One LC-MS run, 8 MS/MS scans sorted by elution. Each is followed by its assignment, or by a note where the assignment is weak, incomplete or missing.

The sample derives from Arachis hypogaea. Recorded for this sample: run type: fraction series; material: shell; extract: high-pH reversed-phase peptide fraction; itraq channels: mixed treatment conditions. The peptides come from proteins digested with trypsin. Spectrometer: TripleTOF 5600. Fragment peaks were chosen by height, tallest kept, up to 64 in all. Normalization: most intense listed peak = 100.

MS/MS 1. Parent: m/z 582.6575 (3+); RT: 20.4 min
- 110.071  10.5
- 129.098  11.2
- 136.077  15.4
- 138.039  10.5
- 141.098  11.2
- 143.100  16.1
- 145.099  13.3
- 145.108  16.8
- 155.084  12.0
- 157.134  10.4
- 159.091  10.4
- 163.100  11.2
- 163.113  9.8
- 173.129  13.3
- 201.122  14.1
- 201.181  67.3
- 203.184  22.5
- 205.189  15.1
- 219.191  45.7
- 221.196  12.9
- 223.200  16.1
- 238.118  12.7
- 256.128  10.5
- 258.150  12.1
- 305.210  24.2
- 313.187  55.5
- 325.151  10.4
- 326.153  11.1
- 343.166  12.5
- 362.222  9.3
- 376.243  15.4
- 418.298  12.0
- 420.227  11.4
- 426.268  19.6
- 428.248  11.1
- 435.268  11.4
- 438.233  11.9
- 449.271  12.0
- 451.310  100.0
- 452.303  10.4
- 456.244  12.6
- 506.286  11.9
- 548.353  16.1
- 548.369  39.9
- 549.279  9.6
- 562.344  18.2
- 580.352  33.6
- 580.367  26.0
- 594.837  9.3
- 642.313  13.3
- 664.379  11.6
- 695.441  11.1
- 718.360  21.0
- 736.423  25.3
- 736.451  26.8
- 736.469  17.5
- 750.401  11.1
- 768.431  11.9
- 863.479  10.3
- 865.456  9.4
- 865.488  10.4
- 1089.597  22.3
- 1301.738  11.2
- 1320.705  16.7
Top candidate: LAQLPGTSIEGVEK[iTRAQ8plex]
Estimated probability: 99%
Other candidates: -
Formula: C70[13C]7H132N19[15N]O25
Theoretical neutral mass: 1744.9878 Da
Precursor neutral mass: 1744.951 Da
Labelled peaks:
mz,ion
451.31,y1+
580.37,y2+
736.45,y4+
865.49,y5+
1320.71,y10+
313.19,b3+
426.27,b4+
580.35,b6+
768.43,b8+
506.29,b5-NH3+
562.34,b6-H2O+
664.38,b7-NH3+
750.40,b8-H2O+
863.48,b9-H2O+
157.13,a2+
238.12,internal PGT-H2O
256.13,internal PGT
343.17,internal PGTS
456.24,internal PGTSI
305.21,whole tag

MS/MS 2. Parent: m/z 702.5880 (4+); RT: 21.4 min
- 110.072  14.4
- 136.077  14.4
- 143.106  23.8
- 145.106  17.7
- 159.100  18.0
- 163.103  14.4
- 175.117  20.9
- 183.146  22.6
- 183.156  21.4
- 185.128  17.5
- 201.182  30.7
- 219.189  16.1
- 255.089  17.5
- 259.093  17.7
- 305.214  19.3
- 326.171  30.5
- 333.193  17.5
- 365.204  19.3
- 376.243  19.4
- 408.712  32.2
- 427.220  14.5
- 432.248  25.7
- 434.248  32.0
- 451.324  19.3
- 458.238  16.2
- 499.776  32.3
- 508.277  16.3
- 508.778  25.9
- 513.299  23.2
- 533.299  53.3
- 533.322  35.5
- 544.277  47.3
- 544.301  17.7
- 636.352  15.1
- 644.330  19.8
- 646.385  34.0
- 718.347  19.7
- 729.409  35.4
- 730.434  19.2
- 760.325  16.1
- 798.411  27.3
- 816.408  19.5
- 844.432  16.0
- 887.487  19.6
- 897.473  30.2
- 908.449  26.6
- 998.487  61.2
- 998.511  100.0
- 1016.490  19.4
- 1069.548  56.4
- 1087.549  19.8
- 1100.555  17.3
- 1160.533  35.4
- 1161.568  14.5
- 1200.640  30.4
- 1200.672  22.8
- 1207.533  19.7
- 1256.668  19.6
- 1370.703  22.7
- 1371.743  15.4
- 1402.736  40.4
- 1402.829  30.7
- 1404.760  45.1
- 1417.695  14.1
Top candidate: [iTRAQ8plex]-AHTDSVTAIATPIDNSDM[Oxidation]IVTASR at M+1
Estimated probability: 45%
Other candidates: [iTRAQ8plex]-AHTDSVTAIATPIDN[Deamidated]SDM[Oxidation]IVTASR, 35%
The 1 Da shift has two readings: isotope or deamidation.
Precursor neutral mass: 2806.323 Da (M+1 peak)
Labelled peaks (best match):
mz,ion
175.12,y1+
333.19,y3+
434.25,y4+
533.30,y5+
646.39,y6+
908.45,y8+
376.24,b1+
513.30,b2+
729.41,b4+
365.20,b4++
816.41,b5+
408.71,b5++
458.24,b6++
1016.49,b7+
508.78,b7++
1087.55,b8+
544.28,b8++
1200.64,b9+
636.35,b10++
1160.53,y11-CH4SO+
1207.53,y11-NH3+
1417.70,y13-NH3+
798.41,b5-H2O+
897.47,b6-H2O+
998.51,b7-H2O+
499.78,b7-H2O++
1069.55,b8-H2O+
998.49,b17-H2O++
185.13,internal AI
326.17,internal PID
427.22,internal TPID
110.07,Imm-H
305.21,whole tag

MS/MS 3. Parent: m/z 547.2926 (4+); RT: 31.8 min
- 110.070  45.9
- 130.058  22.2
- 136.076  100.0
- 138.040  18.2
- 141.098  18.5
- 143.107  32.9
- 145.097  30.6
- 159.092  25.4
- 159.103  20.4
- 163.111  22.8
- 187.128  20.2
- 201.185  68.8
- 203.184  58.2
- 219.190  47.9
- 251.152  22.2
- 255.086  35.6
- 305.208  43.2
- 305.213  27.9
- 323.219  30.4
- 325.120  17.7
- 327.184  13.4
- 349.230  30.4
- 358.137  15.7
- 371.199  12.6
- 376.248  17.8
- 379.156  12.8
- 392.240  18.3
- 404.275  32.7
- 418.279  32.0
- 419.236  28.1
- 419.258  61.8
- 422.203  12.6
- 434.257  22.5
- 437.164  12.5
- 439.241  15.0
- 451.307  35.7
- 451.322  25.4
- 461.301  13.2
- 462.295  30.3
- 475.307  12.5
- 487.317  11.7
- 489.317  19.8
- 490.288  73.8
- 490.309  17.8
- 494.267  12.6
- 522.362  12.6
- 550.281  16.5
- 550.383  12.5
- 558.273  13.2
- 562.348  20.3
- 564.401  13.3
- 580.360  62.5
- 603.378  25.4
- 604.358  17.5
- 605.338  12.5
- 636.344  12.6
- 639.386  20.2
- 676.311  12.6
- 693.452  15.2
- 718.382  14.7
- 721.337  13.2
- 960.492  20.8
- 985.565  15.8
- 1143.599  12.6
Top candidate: [iTRAQ8plex]-NALN[Deamidated]NQLQEYLEK[iTRAQ8plex]
Estimated probability: 60%
Other candidates: [iTRAQ8plex]-NALNN[Deamidated]QLQEYLEK[iTRAQ8plex], 25%; [iTRAQ8plex]-NALNNQ[Deamidated]LQEYLEK[iTRAQ8plex], 5%
Too few site-determining ions to place the modification firmly.
Precursor neutral mass: 2185.141 Da
Labelled peaks (best match):
mz,ion
451.32,y1+
580.36,y2+
693.45,y3+
985.57,y5+
419.26,b1+
490.29,b2+
603.38,b3+
718.38,b4+
960.49,b6+
562.35,y2-H2O+
605.34,y7-NH3++
462.30,a2+
358.14,internal N[Deamidated]NQ
371.20,internal LQE
136.08,Imm-Y
305.21,whole tag

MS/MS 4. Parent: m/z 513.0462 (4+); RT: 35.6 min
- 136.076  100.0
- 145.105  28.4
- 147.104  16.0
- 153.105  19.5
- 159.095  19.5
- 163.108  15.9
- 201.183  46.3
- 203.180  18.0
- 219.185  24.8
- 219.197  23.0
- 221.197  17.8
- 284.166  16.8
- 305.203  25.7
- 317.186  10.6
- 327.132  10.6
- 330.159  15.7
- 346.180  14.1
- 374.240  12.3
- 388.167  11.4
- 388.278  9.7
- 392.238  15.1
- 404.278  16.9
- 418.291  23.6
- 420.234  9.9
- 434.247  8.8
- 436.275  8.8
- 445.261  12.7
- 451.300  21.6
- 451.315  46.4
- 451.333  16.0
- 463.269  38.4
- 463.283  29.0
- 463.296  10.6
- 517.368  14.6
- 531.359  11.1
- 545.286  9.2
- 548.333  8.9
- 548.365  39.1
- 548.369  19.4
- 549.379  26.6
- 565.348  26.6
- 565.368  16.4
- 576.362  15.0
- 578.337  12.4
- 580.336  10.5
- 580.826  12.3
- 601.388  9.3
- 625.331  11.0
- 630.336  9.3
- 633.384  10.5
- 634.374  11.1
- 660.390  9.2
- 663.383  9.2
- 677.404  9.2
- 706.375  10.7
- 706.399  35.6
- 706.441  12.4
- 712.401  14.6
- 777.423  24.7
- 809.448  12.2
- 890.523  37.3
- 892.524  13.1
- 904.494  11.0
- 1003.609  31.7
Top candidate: [iTRAQ8plex]-SAIGSGLIYYGIPK[iTRAQ8plex] at M+2
Estimated probability: 99%
Other candidates: -
Formula: C82[13C]14H155N21[15N]2O25
Theoretical neutral mass: 2046.1975 Da
Precursor neutral mass: 2048.156 Da (M+2 peak)
Labelled peaks:
mz,ion
451.32,y1+
548.37,y2+
392.24,b1+
463.28,b2+
576.36,b3+
633.38,b4+
777.42,b6+
890.52,b7+
1003.61,b8+
445.26,b2-H2O+
136.08,Imm-Y
549.38,y2+ M+1

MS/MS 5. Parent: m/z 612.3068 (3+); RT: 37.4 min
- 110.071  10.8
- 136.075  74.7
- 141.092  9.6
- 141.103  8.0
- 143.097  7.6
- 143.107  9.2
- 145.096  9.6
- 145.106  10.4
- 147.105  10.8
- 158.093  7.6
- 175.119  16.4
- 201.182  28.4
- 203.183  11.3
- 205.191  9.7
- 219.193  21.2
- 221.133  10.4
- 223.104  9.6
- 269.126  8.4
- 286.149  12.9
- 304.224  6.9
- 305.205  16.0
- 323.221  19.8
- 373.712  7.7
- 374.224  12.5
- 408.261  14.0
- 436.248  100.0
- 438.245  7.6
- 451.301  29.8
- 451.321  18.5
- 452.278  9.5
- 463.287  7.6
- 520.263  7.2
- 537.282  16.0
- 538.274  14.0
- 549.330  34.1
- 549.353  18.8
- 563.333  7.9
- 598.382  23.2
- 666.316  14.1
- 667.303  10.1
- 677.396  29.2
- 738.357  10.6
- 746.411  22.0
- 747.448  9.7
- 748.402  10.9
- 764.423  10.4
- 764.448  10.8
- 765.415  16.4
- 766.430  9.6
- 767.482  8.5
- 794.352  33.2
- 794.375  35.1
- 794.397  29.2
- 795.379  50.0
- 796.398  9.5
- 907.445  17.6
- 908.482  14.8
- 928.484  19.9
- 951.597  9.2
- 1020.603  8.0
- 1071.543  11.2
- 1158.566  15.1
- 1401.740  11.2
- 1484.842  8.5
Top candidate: [iTRAQ8plex]-MLQSYLGAESFQ[Deamidated]R
Estimated probability: 45%
Other candidates: [iTRAQ8plex]-MLQSYLGAESFQR at M+1, 25%
The 1 Da shift has two readings: isotope or deamidation.
Precursor neutral mass: 1833.899 Da
Labelled peaks (best match):
mz,ion
175.12,y1+
538.27,y4+
667.30,y5+
738.36,y6+
795.38,y7+
908.48,y8+
1071.54,y9+
1158.57,y10+
436.25,b1+
549.33,b2+
677.40,b3+
764.42,b4+
158.09,y1-NH3+
286.15,y2-H2O+
520.26,y4-H2O+
746.41,b4-H2O+
408.26,a1+
136.08,Imm-Y

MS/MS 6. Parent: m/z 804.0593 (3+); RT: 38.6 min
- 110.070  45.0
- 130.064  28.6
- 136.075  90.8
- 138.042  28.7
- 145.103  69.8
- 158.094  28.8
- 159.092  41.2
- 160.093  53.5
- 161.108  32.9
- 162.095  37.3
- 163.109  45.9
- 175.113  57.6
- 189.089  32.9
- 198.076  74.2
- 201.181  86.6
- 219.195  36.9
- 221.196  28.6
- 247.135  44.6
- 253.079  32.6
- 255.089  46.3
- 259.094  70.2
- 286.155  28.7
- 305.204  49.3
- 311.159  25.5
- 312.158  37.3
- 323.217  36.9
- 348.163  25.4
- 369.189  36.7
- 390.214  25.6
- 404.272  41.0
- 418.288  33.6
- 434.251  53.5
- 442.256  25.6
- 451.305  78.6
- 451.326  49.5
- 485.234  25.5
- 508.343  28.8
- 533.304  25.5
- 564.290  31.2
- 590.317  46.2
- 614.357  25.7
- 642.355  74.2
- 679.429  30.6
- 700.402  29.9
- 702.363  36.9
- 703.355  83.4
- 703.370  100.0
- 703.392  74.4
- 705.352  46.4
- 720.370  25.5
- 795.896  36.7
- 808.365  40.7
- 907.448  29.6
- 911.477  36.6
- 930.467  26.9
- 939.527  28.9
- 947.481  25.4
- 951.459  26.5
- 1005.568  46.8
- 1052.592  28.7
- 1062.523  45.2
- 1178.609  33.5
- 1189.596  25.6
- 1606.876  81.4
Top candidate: [iTRAQ8plex]-EHAPSIIFM[Oxidation]DEIDSIGSAR at M+2
Estimated probability: 99%
Other candidates: -
Formula: C97[13C]7H166N27[15N]O35S
Theoretical neutral mass: 2407.1996 Da
Precursor neutral mass: 2409.156 Da (M+2 peak)
Labelled peaks:
mz,ion
175.11,y1+
390.21,y4+
590.32,y6+
705.35,y7+
947.48,y9+
1062.52,y10+
434.25,b1+
286.16,b2++
642.36,b3+
939.53,b6+
1052.59,b7+
795.90,b11++
158.09,y1-NH3+
930.47,y9-NH3+
614.36,a3+
110.07,Imm-H

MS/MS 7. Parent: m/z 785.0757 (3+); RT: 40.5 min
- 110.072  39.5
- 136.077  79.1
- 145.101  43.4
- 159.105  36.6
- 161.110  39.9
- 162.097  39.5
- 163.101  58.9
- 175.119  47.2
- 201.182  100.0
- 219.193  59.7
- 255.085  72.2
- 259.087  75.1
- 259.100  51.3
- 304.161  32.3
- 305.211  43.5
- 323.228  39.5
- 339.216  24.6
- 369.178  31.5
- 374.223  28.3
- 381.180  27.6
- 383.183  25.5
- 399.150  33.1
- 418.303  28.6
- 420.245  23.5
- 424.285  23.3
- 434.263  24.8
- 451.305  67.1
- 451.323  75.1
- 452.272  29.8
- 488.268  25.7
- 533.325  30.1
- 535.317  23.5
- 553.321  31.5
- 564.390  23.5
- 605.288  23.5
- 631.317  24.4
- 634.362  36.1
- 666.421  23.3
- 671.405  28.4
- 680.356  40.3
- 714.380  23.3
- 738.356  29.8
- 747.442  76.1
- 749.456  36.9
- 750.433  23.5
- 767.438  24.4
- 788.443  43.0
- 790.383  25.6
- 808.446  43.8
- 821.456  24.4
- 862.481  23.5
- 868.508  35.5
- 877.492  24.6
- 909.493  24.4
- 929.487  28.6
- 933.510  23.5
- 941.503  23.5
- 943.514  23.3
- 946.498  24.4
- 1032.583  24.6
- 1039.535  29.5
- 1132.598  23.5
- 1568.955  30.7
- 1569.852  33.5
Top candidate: [iTRAQ8plex]-FTITTYTSTGVEITSTGIR at M+1
Estimated probability: 99%
Other candidates: -
Formula: C97[13C]7H170N25[15N]O35
Theoretical neutral mass: 2351.2527 Da
Precursor neutral mass: 2352.205 Da (M+1 peak)
Labelled peaks:
mz,ion
175.12,y1+
533.33,y5+
634.36,y6+
747.44,y7+
374.22,y7++
488.27,y9++
1032.58,y10+
452.27,b1+
553.32,b2+
666.42,b3+
767.44,b4+
868.51,b5+
1132.60,b7+
535.32,b2-H2O+
749.46,b4-H2O+
424.29,a1+
136.08,Imm-Y
305.21,whole tag

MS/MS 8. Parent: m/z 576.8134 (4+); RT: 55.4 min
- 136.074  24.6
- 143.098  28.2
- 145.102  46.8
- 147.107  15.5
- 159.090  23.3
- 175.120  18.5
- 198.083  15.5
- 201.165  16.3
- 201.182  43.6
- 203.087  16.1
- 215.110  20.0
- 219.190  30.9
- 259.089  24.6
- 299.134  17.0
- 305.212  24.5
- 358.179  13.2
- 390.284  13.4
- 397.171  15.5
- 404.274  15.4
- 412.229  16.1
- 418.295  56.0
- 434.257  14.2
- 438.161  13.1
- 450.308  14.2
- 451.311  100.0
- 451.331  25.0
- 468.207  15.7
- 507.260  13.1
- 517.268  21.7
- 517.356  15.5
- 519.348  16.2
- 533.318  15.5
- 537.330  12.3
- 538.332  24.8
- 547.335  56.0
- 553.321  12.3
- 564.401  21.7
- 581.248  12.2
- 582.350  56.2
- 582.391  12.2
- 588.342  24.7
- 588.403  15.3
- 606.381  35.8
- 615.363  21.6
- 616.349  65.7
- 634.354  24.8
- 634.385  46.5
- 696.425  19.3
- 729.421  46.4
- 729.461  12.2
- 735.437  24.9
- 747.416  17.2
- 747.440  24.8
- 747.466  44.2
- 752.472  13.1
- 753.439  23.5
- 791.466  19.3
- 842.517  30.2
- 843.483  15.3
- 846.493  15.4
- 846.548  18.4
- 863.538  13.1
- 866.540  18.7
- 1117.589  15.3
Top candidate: [iTRAQ8plex]-LESLVN[Deamidated]SSPVMLFMK[iTRAQ8plex]
Estimated probability: 65%
Other candidates: [iTRAQ8plex]-LESLVNSSPVMLFMK[iTRAQ8plex] at M+1, 25%
The 1 Da shift has two readings: isotope or deamidation.
Precursor neutral mass: 2303.224 Da
Labelled peaks (best match):
mz,ion
451.31,y1+
582.35,y2+
729.42,y3+
842.52,y4+
418.30,b1+
547.34,b2+
634.39,b3+
747.47,b4+
846.55,b5+
616.35,b3-H2O+
729.46,b4-H2O+
1117.59,b8-H2O+
519.35,a2+
606.38,a3+
305.21,whole tag